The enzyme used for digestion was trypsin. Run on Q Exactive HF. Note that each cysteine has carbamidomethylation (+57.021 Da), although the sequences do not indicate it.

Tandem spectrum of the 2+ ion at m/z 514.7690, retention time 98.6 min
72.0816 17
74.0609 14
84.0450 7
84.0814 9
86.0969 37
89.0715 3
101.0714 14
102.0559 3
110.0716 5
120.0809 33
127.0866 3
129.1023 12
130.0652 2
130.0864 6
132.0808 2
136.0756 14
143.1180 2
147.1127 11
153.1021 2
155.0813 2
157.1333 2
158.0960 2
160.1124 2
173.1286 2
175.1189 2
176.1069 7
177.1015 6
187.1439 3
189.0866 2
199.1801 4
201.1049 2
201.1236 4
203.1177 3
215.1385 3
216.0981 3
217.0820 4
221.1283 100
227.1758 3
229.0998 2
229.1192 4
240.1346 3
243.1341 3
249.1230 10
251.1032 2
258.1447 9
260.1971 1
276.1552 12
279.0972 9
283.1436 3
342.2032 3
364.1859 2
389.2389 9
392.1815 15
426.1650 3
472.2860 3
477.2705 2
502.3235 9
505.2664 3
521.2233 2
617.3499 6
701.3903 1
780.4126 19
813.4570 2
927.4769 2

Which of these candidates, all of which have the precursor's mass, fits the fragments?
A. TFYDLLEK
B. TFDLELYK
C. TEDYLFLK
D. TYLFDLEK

Option A: TFYDLLEK. Match counts for b and y ions: 8 for A, 4 for B, 4 for C and 4 for D.

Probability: 99%
Marked peaks: a1+ at 74.06 | imm(E-H2O) at 84.05 | imm(K-NH3) at 84.08 | imm(L/I) at 86.10 | imm(E) at 102.06 | imm(F) at 120.08 | y1-H2O+ at 129.10 | y1-NH3+ at 130.09 | imm(Y) at 136.08 | y1+ at 147.11 | int. LL-CO at 199.18 | int. DL-CO at 201.12 | int. LE-CO at 215.14 | a2+ at 221.13 | int. LL at 227.18 | int. DL at 229.12 | int. LE at 243.13 | b2+ at 249.12 | int. YD-CO at 251.10 | y2-H2O+ at 258.14 | y2+ at 276.16 | int. YD at 279.10 | int. DLL at 342.20 | y3+ at 389.24 | int. YDL at 392.18 | int. FYD at 426.17 | y4+ at 502.32 | int. YDLL at 505.27 | y5+ at 617.35 | y6+ at 780.41 | y7+ at 927.48